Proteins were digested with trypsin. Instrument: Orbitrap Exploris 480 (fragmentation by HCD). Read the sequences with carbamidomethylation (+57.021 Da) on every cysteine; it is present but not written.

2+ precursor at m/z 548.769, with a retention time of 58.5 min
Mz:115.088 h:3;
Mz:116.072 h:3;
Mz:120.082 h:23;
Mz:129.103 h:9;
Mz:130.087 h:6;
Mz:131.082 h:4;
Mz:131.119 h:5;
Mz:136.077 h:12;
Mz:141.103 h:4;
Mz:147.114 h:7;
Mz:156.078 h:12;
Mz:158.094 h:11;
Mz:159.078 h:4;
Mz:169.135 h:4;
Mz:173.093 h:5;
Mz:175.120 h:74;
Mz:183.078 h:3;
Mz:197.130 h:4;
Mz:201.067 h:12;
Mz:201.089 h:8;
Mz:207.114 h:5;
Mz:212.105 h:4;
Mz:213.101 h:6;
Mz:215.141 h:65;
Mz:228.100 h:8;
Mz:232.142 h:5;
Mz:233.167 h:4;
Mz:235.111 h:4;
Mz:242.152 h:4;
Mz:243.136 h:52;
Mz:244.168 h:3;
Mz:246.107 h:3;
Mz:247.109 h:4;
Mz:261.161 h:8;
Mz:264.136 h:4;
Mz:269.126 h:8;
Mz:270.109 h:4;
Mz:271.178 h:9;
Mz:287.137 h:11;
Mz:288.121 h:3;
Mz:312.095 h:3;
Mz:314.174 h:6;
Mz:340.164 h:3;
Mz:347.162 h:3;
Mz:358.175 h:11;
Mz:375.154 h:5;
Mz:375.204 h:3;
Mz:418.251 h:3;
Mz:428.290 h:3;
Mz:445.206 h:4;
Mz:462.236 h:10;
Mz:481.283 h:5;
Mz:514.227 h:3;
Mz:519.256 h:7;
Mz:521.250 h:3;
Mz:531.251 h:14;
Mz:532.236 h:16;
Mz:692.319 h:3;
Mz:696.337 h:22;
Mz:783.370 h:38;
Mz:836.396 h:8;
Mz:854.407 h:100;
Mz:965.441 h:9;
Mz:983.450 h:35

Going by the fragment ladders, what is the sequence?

For precursor m/z 548.769 and charge 2+: neutral mass 1095.523 Da.

y ions: C-terminus first, starting mass water plus a proton (19.018):
y1 175.120: +156.102 = R
y3 375.204: +200.084 = a gap that could be A + E
y4 462.236: +87.032 = S
y6 696.337: +234.101 = a gap that could be A + Y, or F + S, or H + P
y7 783.370: +87.033 = S
y8 854.407: +71.037 = A
y9 983.450: +129.043 = E
Delta (MH+ - last y): 113.08 = L/I

The b-ion series, read from the N-terminus, with a start of 1.007 (one proton):
b2 243.136: +242.129 = a gap that could be E + L/I, or K + N
b3 314.174: +71.038 = A

These steps get as far as LEAS[234.101 Da]S[200.084 Da]R, leaving the gaps open. L stands for leucine or isoleucine, which have the same mass.

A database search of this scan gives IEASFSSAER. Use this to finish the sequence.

Gap 234.101 -> FS (234.100)
Gap 200.084 -> AE (200.080)
Its calculated mass is 1095.520 Da, and the precursor gives 1095.523.

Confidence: 99%
Fragment ions:
- y8+, 854.407
- y1+, 175.120
- a2+, 215.141
- b2+, 243.136
- y7+, 783.370
- y9+, 983.450
- F immonium, 120.082
- y6+, 696.337
- y5-NH3+, 532.236
- y2-NH3+, 287.137
- y1-NH3+, 158.094
- y3-NH3+, 358.175
- y4+, 462.236
- y9-H2O+, 965.441
- internal-EA, 201.089
- y8-H2O+, 836.396
- b3+, 314.174
- internal-SSAE, 375.154
- internal-SF-CO, 207.114
- internal-EA-CO, 173.093
- internal-AS, 159.078
- y4-NH3+, 445.206
- internal-AS-CO, 131.082
- internal-SF, 235.111
- internal-EAS-H2O, 270.109
- y3+, 375.204
- internal-EAS, 288.121
- internal-EA-H2O, 183.078